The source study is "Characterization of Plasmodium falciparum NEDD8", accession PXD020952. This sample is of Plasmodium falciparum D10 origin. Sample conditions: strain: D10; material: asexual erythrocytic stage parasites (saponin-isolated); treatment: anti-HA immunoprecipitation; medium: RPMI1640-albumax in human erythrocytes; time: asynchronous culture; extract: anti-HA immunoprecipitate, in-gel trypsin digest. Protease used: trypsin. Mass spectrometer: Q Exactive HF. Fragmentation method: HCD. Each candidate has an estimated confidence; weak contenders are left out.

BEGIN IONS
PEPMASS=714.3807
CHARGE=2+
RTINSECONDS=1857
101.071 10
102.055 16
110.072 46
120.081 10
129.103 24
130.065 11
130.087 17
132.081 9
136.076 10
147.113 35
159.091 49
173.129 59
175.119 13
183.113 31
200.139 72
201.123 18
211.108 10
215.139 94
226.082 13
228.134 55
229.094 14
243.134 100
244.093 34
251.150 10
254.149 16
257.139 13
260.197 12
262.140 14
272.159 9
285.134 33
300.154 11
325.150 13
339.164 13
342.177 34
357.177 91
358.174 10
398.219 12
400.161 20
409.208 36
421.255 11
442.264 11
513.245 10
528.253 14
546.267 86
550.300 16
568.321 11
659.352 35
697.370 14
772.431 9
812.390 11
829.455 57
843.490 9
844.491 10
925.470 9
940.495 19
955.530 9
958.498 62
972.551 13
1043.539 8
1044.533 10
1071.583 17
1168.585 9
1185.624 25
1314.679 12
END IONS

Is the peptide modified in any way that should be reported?
Nope.

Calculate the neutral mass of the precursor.
1426.747 Da, which is the difference m/z − 1.00728 multiplied by 2.

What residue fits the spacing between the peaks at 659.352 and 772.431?
The gap equals 113.079 and corresponds to leucine or isoleucine (L/I), which has a residue mass of 113.084.

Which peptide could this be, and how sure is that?
1. IENIEGIIHFDK, near certain, 99%

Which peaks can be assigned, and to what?
102.055 = immonium E; 110.072 = immonium H; 120.081 = immonium F; 129.103 = y(1)-H2O; 130.087 = y(1)-NH3; 147.113 = y(1); 200.139 = internal NI-CO; 215.139 = a(2); 226.082 = internal EN-H2O; 228.134 = internal NI; 243.134 = b(2); 244.093 = internal EN; 251.150 = internal IH; 257.139 = internal HF-CO; 262.140 = y(2); 285.134 = internal HF; 300.154 = internal IEG; 339.164 = b(3)-H2O; 357.177 = b(3); 398.219 = internal IHF; 400.161 = internal HFD; 409.208 = y(3); 421.255 = internal GIIH; 513.245 = internal IHFD; 528.253 = y(4)-H2O; 546.267 = y(4); 659.352 = y(5); 772.431 = y(6); 829.455 = y(7); 940.495 = y(8)-H2O; 958.498 = y(8); 1071.583 = y(9); 1185.624 = y(10); 1314.679 = y(11)

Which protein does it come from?
Pyruvate kinase (PF3D7_0626800, C6KTA4), residues 256 to 267.